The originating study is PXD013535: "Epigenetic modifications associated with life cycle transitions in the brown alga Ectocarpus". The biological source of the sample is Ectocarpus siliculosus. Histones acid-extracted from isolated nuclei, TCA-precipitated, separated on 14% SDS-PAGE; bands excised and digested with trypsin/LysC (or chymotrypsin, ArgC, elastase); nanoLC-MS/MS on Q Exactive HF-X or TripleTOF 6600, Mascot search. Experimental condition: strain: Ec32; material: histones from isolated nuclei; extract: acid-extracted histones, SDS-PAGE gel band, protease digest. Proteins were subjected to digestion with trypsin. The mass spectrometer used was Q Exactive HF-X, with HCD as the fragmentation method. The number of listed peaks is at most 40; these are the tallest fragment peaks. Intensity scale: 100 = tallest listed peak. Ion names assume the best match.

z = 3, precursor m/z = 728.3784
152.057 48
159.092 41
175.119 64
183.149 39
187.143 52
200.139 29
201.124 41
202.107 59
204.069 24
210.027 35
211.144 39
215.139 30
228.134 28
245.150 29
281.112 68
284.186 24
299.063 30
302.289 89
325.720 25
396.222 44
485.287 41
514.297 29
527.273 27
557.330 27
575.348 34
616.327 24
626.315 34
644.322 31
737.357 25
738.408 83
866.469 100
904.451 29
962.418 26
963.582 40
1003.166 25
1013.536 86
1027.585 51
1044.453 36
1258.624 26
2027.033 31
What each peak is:
175.12	y1 +R
575.35	y5
738.41	y6 +Y
866.47	y7 +Q
1013.54	y8 +F
1258.62	y10 +NM
228.13	b2 +QV
644.32	b6
557.33	y5-H2O
626.32	b6-H2O
200.14	a2
616.33	a6
396.22	int(PLAN)
Candidates:
1. QVESTVPLANMFQYVSTLR (confidence 90%)
Formula: C97H155N25O30S | Error: +1.9 ppm | Cleavages seen: 8 of 18 | Protein match: Elongation factor G, mitochondrial (PEFG, D8LFY4) | Taxon: Ectocarpus siliculosus | Order not fixed by the main ion series: Q1-V2, E3-V6, P7-A9, N10-M11, V15-L18